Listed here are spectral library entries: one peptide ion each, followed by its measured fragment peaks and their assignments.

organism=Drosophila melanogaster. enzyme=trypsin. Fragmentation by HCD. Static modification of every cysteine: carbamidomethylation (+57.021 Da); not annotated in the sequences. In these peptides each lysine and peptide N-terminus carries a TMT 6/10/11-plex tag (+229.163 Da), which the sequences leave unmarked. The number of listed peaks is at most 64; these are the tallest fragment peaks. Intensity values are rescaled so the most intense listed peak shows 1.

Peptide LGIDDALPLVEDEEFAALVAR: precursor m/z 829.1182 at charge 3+
#1 106.113/0.06
#2 116.071/0.04
#3 120.081/0.13 "imm. F"
#4 120.732/0.04
#5 138.597/0.05
#6 158.093/0.08 "y1-NH3"
#7 160.739/0.04
#8 175.119/0.30 "y1"
#9 183.149/0.57 "internal LP-CO"
#10 185.129/0.07 "internal AL"
#11 185.165/0.08
#12 186.124/0.04
#13 211.144/0.46 "internal LP"
#14 213.692/0.06
#15 213.697/0.09
#16 217.082/0.04 "internal ED-CO"
#17 219.113/0.07 "internal FA"
#18 227.066/0.05 "internal ED-H2O"
#19 229.118/0.06 "internal ID"
#20 229.130/0.06 "y2-NH3"
#21 229.186/0.04
#22 229.192/0.24
#23 230.170/0.34 "whole tag"
#24 230.177/0.13
#25 241.082/0.06 "internal EE-H2O"
#26 245.077/0.15 "internal ED"
#27 246.156/0.14 "y2"
#28 256.166/0.05 "internal AAL"
#29 259.093/0.05 "internal EE"
#30 284.197/0.04 "internal ALV"
#31 290.150/0.06 "internal FAA"
#32 310.213/0.07 "internal PLV"
#33 315.260/0.05 "a1"
#34 328.198/0.07 "y3-NH3"
#35 343.254/0.13 "b1"
#36 345.225/0.08 "y3"
#37 356.109/0.06 "internal EDE-H2O"
#38 374.120/0.10 "internal EDE"
#39 400.276/0.18 "b2"
#40 458.308/0.05 "y4"
#41 485.365/0.04 "a3"
#42 513.360/0.12 "b3"
#43 529.346/0.09 "y5"
#44 592.225/0.05
#45 600.383/0.12 "y6"
#46 628.387/0.21 "b4"
#47 671.429/0.07
#48 743.414/1.00 "b5"
#49 747.452/0.14 "y7"
#50 786.456/0.09 "a6"
#51 813.453/0.04
#52 814.452/0.60 "b6"
#53 876.493/0.04 "y8"
#54 899.540/0.13 "a7"
#55 909.526/0.05 "b7-H2O"
#56 927.537/0.47 "b7"
#57 1005.537/0.08 "y9"
#58 1120.563/0.09 "y10"
#59 1137.675/0.04 "b9"
#60 1249.610/0.06 "y11"
#61 1349.680/0.05
#62 1558.814/0.04 "y14"
#63 2313.027/0.04
#64 2314.466/0.04
Estimated probability: 99%